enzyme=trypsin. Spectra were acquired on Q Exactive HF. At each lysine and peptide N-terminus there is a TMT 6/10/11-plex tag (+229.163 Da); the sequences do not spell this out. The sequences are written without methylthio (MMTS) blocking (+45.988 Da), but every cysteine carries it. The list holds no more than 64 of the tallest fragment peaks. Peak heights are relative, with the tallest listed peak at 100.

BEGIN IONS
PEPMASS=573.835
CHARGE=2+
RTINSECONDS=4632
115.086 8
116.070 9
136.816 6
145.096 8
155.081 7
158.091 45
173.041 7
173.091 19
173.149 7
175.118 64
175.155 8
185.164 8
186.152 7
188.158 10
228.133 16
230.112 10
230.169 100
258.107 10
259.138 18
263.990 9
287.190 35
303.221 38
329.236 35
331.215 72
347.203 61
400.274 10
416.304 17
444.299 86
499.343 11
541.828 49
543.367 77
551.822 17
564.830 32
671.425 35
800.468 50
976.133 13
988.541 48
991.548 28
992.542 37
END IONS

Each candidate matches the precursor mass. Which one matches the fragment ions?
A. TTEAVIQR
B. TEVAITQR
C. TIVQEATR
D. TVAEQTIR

C, that is, TIVQEATR. For the b and y ions, the match counts are 2 for A, 2 for B, 7 for C and 2 for D.

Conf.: 99%
Peak assignments: y1 (175.118), y3 (347.203), b1 (331.215), b2 (444.299), b3 (543.367), b4 (671.425), b5 (800.468), y1-17 (158.091), y2-17 (259.138), y4-17^2+ (230.112), a1 (303.221), a2 (416.304), prec-18^2+ (564.830), int AT-28 (145.096), int AT-18 (155.081), int AT (173.091), int VQ (228.133), int QE (258.107), intact tag (230.169)